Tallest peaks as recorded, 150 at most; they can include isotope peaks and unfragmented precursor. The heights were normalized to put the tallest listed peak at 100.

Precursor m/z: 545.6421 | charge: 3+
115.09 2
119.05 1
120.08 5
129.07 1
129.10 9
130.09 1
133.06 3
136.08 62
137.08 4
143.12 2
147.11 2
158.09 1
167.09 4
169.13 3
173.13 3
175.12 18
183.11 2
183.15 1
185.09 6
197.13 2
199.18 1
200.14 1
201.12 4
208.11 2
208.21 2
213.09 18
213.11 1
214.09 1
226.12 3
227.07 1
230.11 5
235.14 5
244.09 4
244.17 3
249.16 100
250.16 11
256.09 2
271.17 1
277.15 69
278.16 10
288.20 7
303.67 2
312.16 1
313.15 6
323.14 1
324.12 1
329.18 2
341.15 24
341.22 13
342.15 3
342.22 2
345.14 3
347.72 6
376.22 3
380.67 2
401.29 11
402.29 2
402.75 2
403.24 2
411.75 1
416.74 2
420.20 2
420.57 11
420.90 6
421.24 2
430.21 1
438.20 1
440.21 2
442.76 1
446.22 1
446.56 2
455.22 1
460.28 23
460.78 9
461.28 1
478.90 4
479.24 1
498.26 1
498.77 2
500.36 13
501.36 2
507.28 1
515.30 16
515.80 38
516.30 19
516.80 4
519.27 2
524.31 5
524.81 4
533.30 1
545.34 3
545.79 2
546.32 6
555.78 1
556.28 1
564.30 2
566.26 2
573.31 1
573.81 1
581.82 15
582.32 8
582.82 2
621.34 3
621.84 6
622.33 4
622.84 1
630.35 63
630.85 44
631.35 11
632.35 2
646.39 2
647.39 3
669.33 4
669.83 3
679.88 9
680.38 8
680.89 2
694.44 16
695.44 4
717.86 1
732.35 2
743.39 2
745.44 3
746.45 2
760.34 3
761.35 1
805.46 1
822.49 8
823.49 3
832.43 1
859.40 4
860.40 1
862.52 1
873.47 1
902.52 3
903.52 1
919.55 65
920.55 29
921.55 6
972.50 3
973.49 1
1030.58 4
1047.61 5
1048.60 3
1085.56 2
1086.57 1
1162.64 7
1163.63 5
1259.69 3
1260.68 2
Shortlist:
#1 LYVPDQPQH[+57.0215]VILR (0.90)
Mods: carbamidomethylation on H9
Calculated monoisotopic mass: 1633.8940 Da
Mass error: +6.4 ppm
Observed mass: 1633.904 Da
Residues the ladder does not order: L1-Y2
Ion assignments:
  175.12 y1
  288.20 y2
  401.29 y3
  500.36 y4
  694.44 y5
  347.72 y5²⁺
  822.49 y6
  411.75 y6²⁺
  919.55 y7
  460.28 y7²⁺
  1047.61 y8
  524.31 y8²⁺
  1162.64 y9
  581.82 y9²⁺
  1259.69 y10
  630.35 y10²⁺
  420.57 y10³⁺
  679.88 y11²⁺
  277.15 b2
  376.22 b3
  158.09 y1-NH3
  271.17 y2-NH3
  805.46 y6-NH3
  403.24 y6-NH3²⁺
  902.52 y7-NH3
  1030.58 y8-NH3
  515.80 y8-NH3²⁺
  573.31 y9-NH3²⁺
  621.34 y10-H2O²⁺
  621.84 y10-NH3²⁺
  249.16 a2
  169.13 internal-VP-CO
  185.09 internal-PD-CO
  197.13 internal-VP
  213.09 internal-PD
  226.12 internal-QP
  244.09 internal-DQ
  312.16 internal-VPD
  341.15 internal-PDQ
  420.20 internal-PQH[+57.0215]
  438.20 internal-PDQP
  440.21 internal-VPDQ
  519.27 internal-PQH[+57.0215]V
  566.26 internal-PDQPQ
  632.35 internal-PQH[+57.0215]VI
  745.44 internal-PQH[+57.0215]VIL
  760.34 internal-PDQPQH[+57.0215]
  136.08 immonium Y
  137.08 immonium Y iso1
  214.09 internal-PD iso1
  250.16 a2 iso1
  278.16 b2 iso1
  342.15 internal-PDQ iso1
  402.29 y3 iso1
  420.90 y10³⁺ iso1
  421.24 y10³⁺ iso2
  460.78 y7²⁺ iso1
  461.28 y7²⁺ iso2
  501.36 y4 iso1
  516.30 y8-NH3²⁺ iso1
  516.80 y8-NH3²⁺ iso2
  573.81 y9-NH3²⁺ iso1
  582.32 y9²⁺ iso1
  582.82 y9²⁺ iso2
  622.33 y10-NH3²⁺ iso1
  622.84 y10-NH3²⁺ iso2
  630.85 y10²⁺ iso1
  631.35 y10²⁺ iso2
  680.38 y11²⁺ iso1
  680.89 y11²⁺ iso2
  695.44 y5 iso1
  823.49 y6 iso1
  903.52 y7-NH3 iso1
  920.55 y7 iso1
  921.55 y7 iso2
  1048.60 y8 iso1
  1163.63 y9 iso1
  1260.68 y10 iso1

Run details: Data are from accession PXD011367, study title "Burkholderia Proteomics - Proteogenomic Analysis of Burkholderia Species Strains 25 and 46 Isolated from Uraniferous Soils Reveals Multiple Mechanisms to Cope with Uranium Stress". In terms of species, the sample is from Burkholderia sp. H5.7(2011). Sample conditions: strain: SRS-46; genome: SAMN08567954; material: cells; treatment: untreated (no uranium); dose: 0 µM uranium; time: 1 day; medium: 4 M medium with 0.04% yeast extract. Digestion enzyme: trypsin. Instrument of acquisition: Q Exactive.